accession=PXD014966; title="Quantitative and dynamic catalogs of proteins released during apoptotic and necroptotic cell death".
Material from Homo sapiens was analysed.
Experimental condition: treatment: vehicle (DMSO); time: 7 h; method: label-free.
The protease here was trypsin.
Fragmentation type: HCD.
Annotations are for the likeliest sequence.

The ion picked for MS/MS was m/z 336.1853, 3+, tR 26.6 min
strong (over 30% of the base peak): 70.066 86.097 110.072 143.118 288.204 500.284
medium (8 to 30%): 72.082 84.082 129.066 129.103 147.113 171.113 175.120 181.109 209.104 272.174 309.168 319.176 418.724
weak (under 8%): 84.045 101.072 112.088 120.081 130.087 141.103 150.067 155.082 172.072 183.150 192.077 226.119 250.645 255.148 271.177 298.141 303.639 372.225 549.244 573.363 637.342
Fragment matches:
70.066: Imm-P
86.097: Imm-L/I
101.072: internal GA-CO
110.072: Imm-H
112.088: Imm-R-NH3
129.066: internal GA
143.118: a2
171.113: b2
175.120: y1
181.109: internal AH-CO
209.104: internal AH
250.645: y4(2+)
271.177: y2-NH3
288.204: y2
319.176: y5(2+)
418.724: y8(2+)
500.284: y4
637.342: y5
Likeliest peptide: GLGAAHPDLR (prob. 0.99)
Formula: C43H71N15O13
Bond coverage: 5 of 9
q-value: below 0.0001
Source protein: CCAAT/enhancer-binding protein alpha (CEBPA, P49715)
Protein positions: 255-264
Species: Homo sapiens